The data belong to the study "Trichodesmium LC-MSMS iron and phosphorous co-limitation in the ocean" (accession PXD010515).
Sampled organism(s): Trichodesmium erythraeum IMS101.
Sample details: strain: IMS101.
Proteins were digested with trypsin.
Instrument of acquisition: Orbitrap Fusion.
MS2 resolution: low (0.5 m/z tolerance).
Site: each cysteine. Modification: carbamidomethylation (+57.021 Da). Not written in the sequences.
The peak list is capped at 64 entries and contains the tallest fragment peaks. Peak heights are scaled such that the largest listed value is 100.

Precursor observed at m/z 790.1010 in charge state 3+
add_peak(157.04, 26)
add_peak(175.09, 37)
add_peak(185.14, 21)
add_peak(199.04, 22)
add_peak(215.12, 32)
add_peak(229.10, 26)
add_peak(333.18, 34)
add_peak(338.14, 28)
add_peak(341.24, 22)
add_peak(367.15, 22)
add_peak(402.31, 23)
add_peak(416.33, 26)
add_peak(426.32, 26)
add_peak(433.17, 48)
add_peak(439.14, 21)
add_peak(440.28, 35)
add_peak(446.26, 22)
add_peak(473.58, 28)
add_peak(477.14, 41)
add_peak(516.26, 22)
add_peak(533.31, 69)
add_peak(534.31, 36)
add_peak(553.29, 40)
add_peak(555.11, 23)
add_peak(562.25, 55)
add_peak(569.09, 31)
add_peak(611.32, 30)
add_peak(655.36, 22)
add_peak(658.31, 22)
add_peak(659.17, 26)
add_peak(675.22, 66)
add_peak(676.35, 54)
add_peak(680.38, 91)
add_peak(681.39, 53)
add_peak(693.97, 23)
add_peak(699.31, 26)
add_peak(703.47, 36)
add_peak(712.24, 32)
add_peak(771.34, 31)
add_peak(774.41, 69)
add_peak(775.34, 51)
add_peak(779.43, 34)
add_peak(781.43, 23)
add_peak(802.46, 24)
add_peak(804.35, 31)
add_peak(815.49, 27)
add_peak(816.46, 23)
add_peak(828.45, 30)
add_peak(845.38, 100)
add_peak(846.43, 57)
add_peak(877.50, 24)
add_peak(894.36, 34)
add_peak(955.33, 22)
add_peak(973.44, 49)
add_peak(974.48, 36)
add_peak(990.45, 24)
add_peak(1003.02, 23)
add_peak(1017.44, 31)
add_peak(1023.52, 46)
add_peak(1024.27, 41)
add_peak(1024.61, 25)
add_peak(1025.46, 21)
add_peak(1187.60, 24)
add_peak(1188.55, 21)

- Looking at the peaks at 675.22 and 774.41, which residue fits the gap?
  Between the peaks lies a gap of 99.19, matching valine (V), for which the residue mass is 99.07.

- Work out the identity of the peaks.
  175.09  y1
433.17  y4
562.25  y5
675.22  y6
338.14  y6^2+
774.41  y7
845.38  y8
973.44  y9
1187.60  y11
157.04  b2
440.28  b5
553.29  b6
781.43  b8
658.31  y6-17
846.43  y8 M+1
974.48  y9 M+1
1188.55  y11 M+1

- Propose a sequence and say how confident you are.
  * VGLLGLPMASELTLQAVLENGSR, probability 99%

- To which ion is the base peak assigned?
  The peak at m/z 845.38 comes from y8, that is, the last 8 residues (AVLENGSR), charge 1+.

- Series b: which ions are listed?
  b2, b5, b6 and b8.

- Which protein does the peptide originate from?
  Sulfotransferase (Tery_1487, Q115P9), residues 293 to 315.

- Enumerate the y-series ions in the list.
  y1, y4, y5, y6, y7, y8, y9 and y11.